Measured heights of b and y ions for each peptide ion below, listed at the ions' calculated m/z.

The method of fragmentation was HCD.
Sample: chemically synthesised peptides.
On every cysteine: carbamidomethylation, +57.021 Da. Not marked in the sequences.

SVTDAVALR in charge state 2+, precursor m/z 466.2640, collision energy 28
175.119:3 "y1"
187.108:27 "b2"
288.155:4 "b3"
288.203:2 "y2"
359.240:13 "y3"
373.214:4 "y7 2+"
403.182:1 "b4"
458.309:15 "y4"
474.219:1 "b5"
529.346:28 "y5"
644.373:25 "y6"
745.420:100 "y7"

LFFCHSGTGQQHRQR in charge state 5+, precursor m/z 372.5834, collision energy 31
175.119:14 "y1"
261.160:3 "b2"
298.672:5 "y4 2+"
303.178:2 "y2"
362.702:6 "y5 2+"
426.731:5 "y6 2+"
431.217:20 "y11 3+"
455.242:21 "y7 2+"
459.279:2 "y3"
484.560:15 "y12 3+"
505.766:8 "y8 2+"
533.583:2 "y13 3+"
534.276:38 "y9 2+"
577.792:100 "y10 2+"
646.322:40 "y11 2+"
726.337:4 "y12 2+"

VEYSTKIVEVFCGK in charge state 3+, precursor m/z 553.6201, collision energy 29
147.113:4 "y1"
204.134:6 "y2"
229.118:36 "b2"
364.165:12 "y3"
511.233:17 "y4"
540.299:6 "y9 2+"
590.823:6 "y10 2+"
610.302:13 "y5"
634.339:17 "y11 2+"
708.356:100 "b6"
715.871:71 "y12 2+"
739.344:19 "y6"
780.392:22 "y13 2+"
821.440:8 "b7"
838.413:25 "y7"
920.509:3 "b8"
951.497:19 "y8"
1079.592:2 "y9"

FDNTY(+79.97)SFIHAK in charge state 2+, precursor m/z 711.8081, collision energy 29
147.113:17 "y1"
218.150:50 "y2"
263.103:59 "b2"
355.209:100 "y3"
377.146:20 "b3"
468.293:29 "y4"
473.215:1 "y7 2+"
478.193:14 "b4"
523.739:25 "y8 2+"
580.760:58 "y9 2+"
603.237:5 "b9 2+"
615.361:24 "y5"
638.274:24 "y10 2+"
702.393:72 "y6"
721.223:5 "b5"
808.255:2 "b6"
945.423:86 "y7"
1046.471:67 "y8"
1068.407:2 "b8"
1160.514:42 "y9"
1205.466:7 "b9"
1275.541:17 "y10"
1276.503:16 "b10"

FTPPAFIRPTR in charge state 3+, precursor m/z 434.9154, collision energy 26
175.119:1 "y1"
249.123:8 "b2"
430.759:3 "y7 2+"
479.285:37 "y8 2+"
527.811:100 "y9 2+"
578.335:4 "y10 2+"

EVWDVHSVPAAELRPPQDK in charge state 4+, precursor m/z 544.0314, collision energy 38
147.113:34 "y1"
229.118:12 "b2"
244.129:5 "y4 2+"
262.140:29 "y2"
390.198:2 "y3"
407.891:11 "y11 3+"
427.248:26 "y7 2+"
487.251:12 "y4"
491.769:5 "y8 2+"
515.611:20 "y14 3+"
527.288:25 "y9 2+"
548.634:2 "y15 3+"
562.807:24 "y10 2+"
584.304:61 "y5"
586.976:3 "y16 3+"
611.333:100 "y11 2+"
649.002:2 "y17 3+"
660.867:9 "y12 2+"
704.383:13 "y13 2+"
740.405:19 "y6"
772.913:3 "y14 2+"
822.447:5 "y15 2+"
853.489:32 "y7"
982.532:23 "y8"
1053.569:38 "y9"
1124.606:25 "y10"
1221.659:32 "y11"

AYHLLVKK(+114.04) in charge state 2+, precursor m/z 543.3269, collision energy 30
235.108:3 "b2"
261.156:20 "y1"
372.167:50 "b3"
389.251:23 "y2"
426.277:100 "y6 2+"
485.251:18 "b4"
488.319:16 "y3"
507.808:11 "y7 2+"
598.335:11 "b5"
601.403:37 "y4"
697.403:7 "b6"
714.487:38 "y5"
825.498:1 "b7"
851.546:11 "y6"

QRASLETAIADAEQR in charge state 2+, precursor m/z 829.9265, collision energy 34
175.119:52 "y1"
285.167:13 "b2"
303.178:63 "y2"
432.220:4 "y3"
503.257:100 "y4"
618.284:4 "y5"
685.363:17 "b6"
689.321:9 "y6"
802.405:9 "y7"
857.448:15 "b8"
873.442:15 "y8"
970.532:9 "b9"
974.490:30 "y9"
1041.569:6 "b10"
1103.533:15 "y10"
1156.596:70 "b11"
1216.617:11 "y11"
1227.633:4 "b12"
1303.649:11 "y12"
1356.675:24 "b13"
1374.686:26 "y13"
1484.734:6 "b14"

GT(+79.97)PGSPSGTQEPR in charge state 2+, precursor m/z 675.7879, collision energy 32
175.119:3 "y1"
272.172:21 "y2"
401.214:2 "y3"
436.217:14 "y8 2+"
479.733:5 "y9 2+"
480.149:2 "b5"
529.273:2 "y4"
556.770:56 "y11 2+"
630.321:3 "y5"
687.342:7 "y6"
774.374:6 "y7"
871.427:100 "y8"
958.459:14 "y9"
1015.480:23 "y10"
1112.533:6 "y11"

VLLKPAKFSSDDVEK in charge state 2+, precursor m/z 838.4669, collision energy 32
147.113:13 "y1"
213.160:74 "b2"
276.155:13 "y2"
326.244:11 "b3"
375.224:8 "y3"
454.339:1 "b4"
490.251:9 "y4"
551.392:2 "b5"
563.275:1 "y10 2+"
593.845:2 "b11 2+"
605.278:4 "y5"
611.801:14 "y11 2+"
622.429:2 "b6"
651.359:6 "b12 2+"
675.849:15 "y12 2+"
692.310:7 "y6"
732.391:6 "y13 2+"
750.524:2 "b7"
765.414:2 "b14 2+"
779.342:15 "y7"
788.933:3 "y14 2+"
926.410:17 "y8"
984.624:1 "b9"
1054.505:8 "y9"
1125.542:6 "y10"
1186.683:2 "b11"
1222.595:100 "y11"
1301.710:5 "b12"
1350.690:8 "y12"
1400.778:4 "b13"
1463.774:4 "y13"
1529.821:2 "b14"

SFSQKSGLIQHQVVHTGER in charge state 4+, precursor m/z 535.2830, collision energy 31
175.119:39 "y1"
235.108:50 "b2"
300.148:17 "y5 2+"
304.162:11 "y2"
322.140:6 "b3"
354.853:11 "y9 3+"
361.183:22 "y3"
435.234:11 "y11 3+"
462.231:61 "y4"
463.246:28 "y8 2+"
491.936:6 "y13 3+"
520.946:11 "y14 3+"
531.776:83 "y9 2+"
559.634:6 "b15 3+"
563.645:33 "y15 3+"
578.293:22 "b5"
593.316:6 "b16 3+"
595.805:28 "y10 2+"
599.290:39 "y5"
635.341:100 "y17 3+"
652.347:33 "y11 2+"
655.338:17 "b18 3+"
665.325:11 "b6"
684.364:28 "y18 3+"
698.358:33 "y6"
720.883:22 "b13 2+"
722.347:17 "b7"
737.400:22 "y13 2+"
770.418:17 "b14 2+"
780.916:56 "y14 2+"
797.426:28 "y7"
835.431:39 "b8"
844.963:33 "y15 2+"
925.485:17 "y8"

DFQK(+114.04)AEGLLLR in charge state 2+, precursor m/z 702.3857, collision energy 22
175.119:35 "y1"
263.103:11 "b2"
288.203:20 "y2"
391.161:16 "b3"
401.287:36 "y3"
507.309:8 "y8 2+"
514.371:6 "y4"
571.338:43 "y9 2+"
571.393:22 "y5"
633.299:46 "b4"
644.872:46 "y10 2+"
700.435:46 "y6"
704.336:29 "b5"
771.472:100 "y7"
833.379:30 "b6"
1003.484:22 "b8"
1013.610:52 "y8"
1116.568:15 "b9"
1229.652:28 "b10"

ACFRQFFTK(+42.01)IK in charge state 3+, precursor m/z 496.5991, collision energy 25
147.113:3 "y1"
232.075:13 "b2"
260.197:2 "y2"
332.155:4 "b5 2+"
405.689:5 "b6 2+"
430.302:4 "y3"
479.224:2 "b7 2+"
531.350:22 "y4"
555.327:5 "y8 2+"
628.861:100 "y9 2+"
663.303:6 "b5"
678.419:14 "y5"
708.876:33 "y10 2+"
810.372:7 "b6"
825.487:3 "y6"